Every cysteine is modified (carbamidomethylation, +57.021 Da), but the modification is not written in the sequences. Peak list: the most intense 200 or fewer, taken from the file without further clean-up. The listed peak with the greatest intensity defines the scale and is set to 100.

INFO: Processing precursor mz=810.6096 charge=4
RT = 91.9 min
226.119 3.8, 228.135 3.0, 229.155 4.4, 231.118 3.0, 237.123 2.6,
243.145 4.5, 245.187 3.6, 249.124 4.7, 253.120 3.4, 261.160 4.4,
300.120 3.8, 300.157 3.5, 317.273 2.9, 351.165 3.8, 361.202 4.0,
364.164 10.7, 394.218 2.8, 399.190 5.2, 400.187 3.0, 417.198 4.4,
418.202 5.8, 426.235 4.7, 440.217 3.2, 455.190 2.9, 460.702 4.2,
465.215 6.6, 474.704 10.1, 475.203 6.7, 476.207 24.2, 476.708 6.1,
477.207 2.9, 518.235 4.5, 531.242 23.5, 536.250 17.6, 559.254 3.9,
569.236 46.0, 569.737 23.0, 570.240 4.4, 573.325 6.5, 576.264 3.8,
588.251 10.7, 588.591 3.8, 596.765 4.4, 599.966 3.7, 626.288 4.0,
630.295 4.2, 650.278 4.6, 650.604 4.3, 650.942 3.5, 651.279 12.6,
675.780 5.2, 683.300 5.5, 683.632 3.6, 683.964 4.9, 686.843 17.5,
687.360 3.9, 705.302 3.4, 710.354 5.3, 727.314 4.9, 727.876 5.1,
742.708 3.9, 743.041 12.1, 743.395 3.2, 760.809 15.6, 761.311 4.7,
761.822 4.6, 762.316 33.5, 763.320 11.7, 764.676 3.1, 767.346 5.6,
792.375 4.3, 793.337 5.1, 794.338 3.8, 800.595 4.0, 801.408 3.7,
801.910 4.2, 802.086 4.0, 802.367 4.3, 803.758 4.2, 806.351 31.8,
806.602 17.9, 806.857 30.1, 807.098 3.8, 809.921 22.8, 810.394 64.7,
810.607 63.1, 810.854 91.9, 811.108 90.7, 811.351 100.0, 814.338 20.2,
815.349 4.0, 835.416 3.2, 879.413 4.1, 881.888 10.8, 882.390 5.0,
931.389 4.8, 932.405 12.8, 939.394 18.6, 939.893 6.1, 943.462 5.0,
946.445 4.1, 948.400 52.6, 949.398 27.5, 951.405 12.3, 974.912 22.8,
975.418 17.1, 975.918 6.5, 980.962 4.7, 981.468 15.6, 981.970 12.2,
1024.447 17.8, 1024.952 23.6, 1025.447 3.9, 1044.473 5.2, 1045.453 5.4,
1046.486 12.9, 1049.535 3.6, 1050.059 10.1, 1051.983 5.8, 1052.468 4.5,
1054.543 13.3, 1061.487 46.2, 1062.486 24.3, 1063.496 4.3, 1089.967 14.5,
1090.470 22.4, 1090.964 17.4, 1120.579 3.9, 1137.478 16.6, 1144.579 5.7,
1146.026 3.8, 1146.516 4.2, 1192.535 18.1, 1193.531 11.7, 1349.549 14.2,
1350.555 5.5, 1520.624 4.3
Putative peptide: (carb)-RFENDGWLMVADNKGNPDGEHYDATCGK 0.65
Interpreted peaks: precursor^4 M+1 810.854; precursor^4 M+2 811.108; precursor^4 810.607; b7 948.400; b8 1061.487; y10^2 569.236; b6 762.316; precursor-NH3^4 806.351; precursor-NH3^4 M+2 806.857; b7 M+1 949.398; b8 M+1 1062.486; y8^2 476.207; y19^2 M+1 1024.952; b8^2 531.242; y10^2 M+1 569.737; y18^2 974.912; y20^2 M+1 1090.470; y7 814.338; y17^2 939.394; b9 1192.535; precursor-NH3^4 M+1 806.602; y19^2 1024.447; y5 536.250; y20^2 M+2 1090.964; y18^2 M+1 975.418; y10 1137.478; y14^2 760.809; y20^2 1089.967; y12 1349.549; y6 651.279; y8 951.405; b9 M+1 1193.531; b6 M+1 763.320; y16^2 881.888; y3 364.164; y16^3 588.251; b7^2 474.704; b7^2 M+1 475.203; y4 465.215; y18^2 M+2 975.918; y8^2 M+1 476.708; y17^2 M+1 939.893; b18^2 1051.983; y19^3 683.300; y12 M+1 1350.555; b8-NH3 1044.473; y16^2 M+1 882.390; y19^3 M+2 683.964; y14^2 M+1 761.311; y18^3 650.278; y5-H2O 518.235; int NK 243.145; b9^2 596.765; y10^2 M+2 570.240; y14 1520.624; b8 M+2 1063.496; y19^2 M+2 1025.447; y16^3 M+1 588.591; y19^3 M+1 683.632; b5 705.302; y21^3 764.676; int MV 231.118; int VADN 400.187; y8^2 M+2 477.207

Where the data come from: The sample comes from Nematostella vectensis. The sample: material: whole polyps (3 females pooled); strain: North Carolina population; treatment: control (20 °C, normal conditions). enzyme=trypsin. Fragment spectra were generated by HCD and measured on Q Exactive.